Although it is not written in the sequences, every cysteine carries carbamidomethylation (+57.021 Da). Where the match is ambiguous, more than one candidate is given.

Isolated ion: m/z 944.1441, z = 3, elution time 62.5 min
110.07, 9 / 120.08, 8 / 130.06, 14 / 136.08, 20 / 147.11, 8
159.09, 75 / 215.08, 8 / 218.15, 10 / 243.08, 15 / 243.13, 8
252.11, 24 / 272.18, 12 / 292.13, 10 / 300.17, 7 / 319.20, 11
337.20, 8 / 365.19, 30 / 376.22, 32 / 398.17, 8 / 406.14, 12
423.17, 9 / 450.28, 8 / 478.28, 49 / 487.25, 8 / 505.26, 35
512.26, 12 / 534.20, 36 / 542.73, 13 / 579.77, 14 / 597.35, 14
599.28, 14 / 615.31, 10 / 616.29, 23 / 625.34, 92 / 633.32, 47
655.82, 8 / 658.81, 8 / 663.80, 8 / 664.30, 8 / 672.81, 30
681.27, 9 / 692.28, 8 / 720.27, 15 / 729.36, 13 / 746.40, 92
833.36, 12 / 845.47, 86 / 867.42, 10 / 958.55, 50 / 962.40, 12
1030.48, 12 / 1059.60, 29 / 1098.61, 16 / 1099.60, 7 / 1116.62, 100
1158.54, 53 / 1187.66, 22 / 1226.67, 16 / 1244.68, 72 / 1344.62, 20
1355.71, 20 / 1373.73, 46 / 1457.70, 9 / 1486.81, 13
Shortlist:
- (ac)-GHLLFPCYQWLEGAGTLVLQEGTAK: 99%
Modified residues: acetylation on the N-terminus; Monoisotopic mass: 2829.4160 Da; Mass error: -1.9 ppm; Matched intensity: 72%; Cleavages seen: 18 of 24; Source protein: Polyunsaturated fatty acid lipoxygenase ALOX15B (ALOX15B, O15296); Location: 100-124; Residues whose order the peaks leave open: G1-C7
Ions assigned: 110.07: Imm-H | 120.08: Imm-F | 136.08: Imm-Y | 147.11: y1 | 159.09: Imm-W | 218.15: y2 | 243.13: LE internal | 292.13: YQ internal | 319.20: y3 | 365.19: y7-NH3^2+ | 376.22: y4 | 487.25: y5-H2O | 505.26: y5 | 579.77: b9^2+ | 615.31: y6-H2O | 616.29: y6-NH3 | 633.32: y6 | 663.80: b10-H2O^2+ | 664.30: b10-NH3^2+ | 672.81: b10^2+ | 729.36: b11^2+ | 746.40: y7 | 845.47: y8 | 867.42: b7 | 958.55: y9 | 1030.48: b8 | 1059.60: y10 | 1098.61: y11-H2O | 1099.60: y11-NH3 | 1116.62: y11 | 1158.54: b9 | 1187.66: y12 | 1226.67: y13-H2O | 1244.68: y13 | 1344.62: b10 | 1355.71: y14-H2O | 1373.73: y14 | 1457.70: b11 | 1486.81: y15

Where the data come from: Organism(s): Homo sapiens. Fragmentation type: HCD.